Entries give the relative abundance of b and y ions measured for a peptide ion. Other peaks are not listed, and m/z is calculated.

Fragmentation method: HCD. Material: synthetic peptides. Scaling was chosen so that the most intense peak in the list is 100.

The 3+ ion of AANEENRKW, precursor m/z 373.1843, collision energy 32
#1 143.081	41 (b2)
#2 205.097	30 (y1)
#3 302.172	7 (y4²⁺)
#4 333.192	12 (y2)
#5 366.693	16 (y5²⁺)
#6 431.214	22 (y6²⁺)
#7 488.236	26 (y7²⁺)
#8 489.293	14 (y3)
#9 523.754	9 (y8²⁺)
#10 603.336	65 (y4)
#11 732.379	100 (y5)
#12 861.421	67 (y6)
#13 975.464	7 (y7)

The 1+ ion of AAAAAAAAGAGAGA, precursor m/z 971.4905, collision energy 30
#1 147.076	4 (y2)
#2 214.119	13 (b3)
#3 285.156	31 (b4)
#4 356.193	63 (b5)
#5 403.194	9 (y6)
#6 427.230	83 (b6)
#7 474.231	12 (y7)
#8 498.267	100 (b7)
#9 545.268	8 (y8)
#10 569.304	29 (b8)
#11 626.326	54 (b9)
#12 697.363	15 (b10)
#13 754.384	24 (b11)

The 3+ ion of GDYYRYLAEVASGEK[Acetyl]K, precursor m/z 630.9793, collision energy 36
#1 147.113	9 (y1)
#2 173.056	2 (b2)
#3 295.661	1 (y5²⁺)
#4 317.218	60 (y2)
#5 336.119	2 (b3)
#6 446.261	6 (y3)
#7 466.219	4 (b7²⁺)
#8 501.738	2 (b8²⁺)
#9 503.282	35 (y4)
#10 590.314	74 (y5)
#11 655.283	16 (b5)
#12 661.352	72 (y6)
#13 760.420	21 (y7)
#14 778.409	2 (y13²⁺)
#15 818.347	13 (b6)
#16 859.941	2 (y14²⁺)
#17 889.463	7 (y8)
#18 931.431	25 (b7)
#19 960.500	10 (y9)
#20 1002.468	30 (b8)
#21 1131.510	100 (b9)
#22 1230.579	6 (b10)

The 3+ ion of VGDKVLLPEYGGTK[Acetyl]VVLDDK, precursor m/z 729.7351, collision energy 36
#1 147.113	26 (y1)
#2 157.097	1 (b2)
#3 262.140	70 (y2)
#4 272.124	4 (b3)
#5 377.167	52 (y3)
#6 400.219	27 (b4)
#7 411.758	2 (b8²⁺)
#8 429.750	5 (y7²⁺)
#9 480.274	2 (y8²⁺)
#10 490.251	58 (y4)
#11 499.287	31 (b5)
#12 589.319	67 (y5)
#13 612.372	48 (b6)
#14 688.388	47 (y6)
#15 725.456	100 (b7)
#16 731.875	2 (y13²⁺)
#17 858.493	18 (y7)
#18 951.551	26 (b9)
#19 959.541	6 (y8)
#20 1016.562	13 (y9)
#21 1073.584	34 (y10)
#22 1114.614	2 (b10)
#23 1236.647	14 (y11)
#24 1329.705	5 (b13)
#25 1365.690	4 (y12)

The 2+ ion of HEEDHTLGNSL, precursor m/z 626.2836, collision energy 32
#1 110.071	90 (Imm-H)
#2 132.102	8 (y1)
#3 219.134	44 (y2)
#4 267.109	46 (b2)
#5 324.622	32 (b5²⁺)
#6 333.177	7 (y3)
#7 375.146	100 (b6²⁺)
#8 390.198	6 (y4)
#9 396.151	6 (b3)
#10 431.688	27 (b7²⁺)
#11 460.199	56 (b8²⁺)
#12 503.282	5 (y5)
#13 511.178	34 (b4)
#14 517.220	99 (b9²⁺)
#15 560.736	72 (b10²⁺)
#16 604.330	3 (y6)
#17 648.237	40 (b5)
#18 741.389	5 (y7)
#19 749.285	36 (b6)
#20 856.416	3 (y8)
#21 862.369	29 (b7)
#22 919.390	17 (b8)
#23 985.458	10 (y9)
#24 1033.433	13 (b9)
#25 1114.501	13 (y10)
#26 1120.465	2 (b10)

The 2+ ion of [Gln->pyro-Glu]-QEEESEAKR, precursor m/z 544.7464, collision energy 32
#1 175.119	39 (y1)
#2 241.082	62 (b2)
#3 295.666	22 (y5²⁺)
#4 303.214	16 (y2)
#5 360.188	26 (y6²⁺)
#6 370.124	38 (b3)
#7 374.251	47 (y3)
#8 424.709	29 (y7²⁺)
#9 499.167	15 (b4)
#10 503.294	32 (y4)
#11 586.199	8 (b5)
#12 590.326	100 (y5)
#13 719.368	39 (y6)
#14 848.411	13 (y7)

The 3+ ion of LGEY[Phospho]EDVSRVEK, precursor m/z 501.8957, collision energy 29
#1 147.113	9 (y1)
#2 171.113	8 (b2)
#3 276.155	4 (y2)
#4 309.682	1 (y5²⁺)
#5 359.216	8 (y6²⁺)
#6 375.224	1 (y3)
#7 416.730	3 (y7²⁺)
#8 481.251	2 (y8²⁺)
#9 531.325	1 (y4)
#10 543.185	2 (b4)
#11 602.766	15 (y9²⁺)
#12 618.357	13 (y5)
#13 667.287	11 (y10²⁺)
#14 679.287	2 (b11²⁺)
#15 695.798	100 (y11²⁺)
#16 717.425	5 (y6)
#17 787.255	5 (b6)
#18 832.452	5 (y7)
#19 961.495	4 (y8)
#20 1204.525	2 (y9)